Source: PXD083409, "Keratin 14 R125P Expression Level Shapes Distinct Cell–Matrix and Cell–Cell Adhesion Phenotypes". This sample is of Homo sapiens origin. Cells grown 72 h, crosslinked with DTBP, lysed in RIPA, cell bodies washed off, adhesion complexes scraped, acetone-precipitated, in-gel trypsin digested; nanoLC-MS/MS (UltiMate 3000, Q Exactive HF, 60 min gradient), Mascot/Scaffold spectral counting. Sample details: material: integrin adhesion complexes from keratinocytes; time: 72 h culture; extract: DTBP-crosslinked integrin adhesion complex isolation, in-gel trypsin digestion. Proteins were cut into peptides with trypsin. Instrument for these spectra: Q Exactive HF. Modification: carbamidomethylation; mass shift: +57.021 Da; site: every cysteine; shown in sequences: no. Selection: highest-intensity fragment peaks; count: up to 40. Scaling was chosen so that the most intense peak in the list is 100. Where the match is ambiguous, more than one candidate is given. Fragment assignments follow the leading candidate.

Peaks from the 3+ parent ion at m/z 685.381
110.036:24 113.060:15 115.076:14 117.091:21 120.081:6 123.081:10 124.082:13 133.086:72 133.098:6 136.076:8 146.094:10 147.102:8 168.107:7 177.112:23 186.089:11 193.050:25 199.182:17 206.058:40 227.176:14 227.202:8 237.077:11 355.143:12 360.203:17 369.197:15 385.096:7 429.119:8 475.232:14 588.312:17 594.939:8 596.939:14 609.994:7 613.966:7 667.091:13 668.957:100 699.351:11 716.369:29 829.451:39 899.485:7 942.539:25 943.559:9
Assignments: {"y3 +NAR": 360.20, "y4 +D": 475.23, "y5 +I": 588.31, "y6 +Q": 716.37, "y7 +L": 829.45, "y8 +L": 942.54, "y17³⁺": 609.99, "b2 +IL": 227.18, "b9": 899.49, "y6-NH3": 699.35, "a2": 199.18}
Interpretation: ILTATVDNANVLLQIDNAR
Conf.: 0.90
Formula: C88H152N26O30
Calculated monoisotopic mass: 2053.1168 Da
Share of listed intensity explained: 27%
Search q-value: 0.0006
Source protein: Keratin, type I cytoskeletal 14 (KRT14, P02533)
Precursor neutral mass: 2053.121 Da